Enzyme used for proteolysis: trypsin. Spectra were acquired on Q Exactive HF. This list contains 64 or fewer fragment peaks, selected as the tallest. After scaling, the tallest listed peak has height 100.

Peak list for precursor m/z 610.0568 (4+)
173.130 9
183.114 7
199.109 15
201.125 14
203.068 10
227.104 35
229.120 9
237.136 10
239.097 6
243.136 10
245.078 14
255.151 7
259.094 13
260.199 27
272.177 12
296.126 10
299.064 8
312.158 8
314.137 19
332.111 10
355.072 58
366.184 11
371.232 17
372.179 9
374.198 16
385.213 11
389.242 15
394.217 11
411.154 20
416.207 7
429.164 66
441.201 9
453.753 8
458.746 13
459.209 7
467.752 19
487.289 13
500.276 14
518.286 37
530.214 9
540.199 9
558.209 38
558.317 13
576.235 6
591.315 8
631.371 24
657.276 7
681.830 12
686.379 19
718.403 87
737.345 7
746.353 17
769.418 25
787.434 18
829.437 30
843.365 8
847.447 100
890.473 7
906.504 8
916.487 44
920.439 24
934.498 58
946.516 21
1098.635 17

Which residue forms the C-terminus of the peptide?
K = lysine.

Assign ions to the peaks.
260.199 is y2 +LK | 389.242 is y3 +E | 518.286 is y4 +E | 631.371 is y5 +L | 718.403 is y6 +S | 847.447 is y7 +E | 946.516 is y8 +V | 237.136 is b2 +VH | 374.198 is b3 +H | 558.317 is b5 +IA | 686.379 is b6 +Q | 787.434 is b7 +T | 394.217 is b7++ | 934.498 is b8 +F | 467.752 is b8++ | 681.830 is b12++ | 746.353 is b13++ +E | 371.232 is y3-H2O | 500.276 is y4-H2O | 829.437 is y7-H2O | 769.418 is b7-H2O | 385.213 is b7-H2O++ | 916.487 is b8-H2O | 458.746 is b8-H2O++ | 737.345 is b13-H2O++ | 906.504 is a8 | 173.130 is internal SL-CO | 183.114 is internal SL-H2O | 199.109 is internal PE-CO | 201.125 is internal SL | 203.068 is internal SD | 227.104 is internal PE | 229.120 is internal EV | 243.136 is internal LE | 245.078 is internal DE | 259.094 is internal EE | 296.126 is internal PES-H2O | 314.137 is internal PES | 332.111 is internal ESD | 372.179 is internal LEE | 429.164 is internal PESD | 459.209 is internal ESLE | 558.209 is internal PESDE | 657.276 is internal PESDEV

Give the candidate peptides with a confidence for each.
VHHIAQTFPESDEVESLEELK
Estimated confidence: secure, 99%

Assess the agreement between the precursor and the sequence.
The m/z should be 610.0525 in theory, so the error is +7.1 ppm.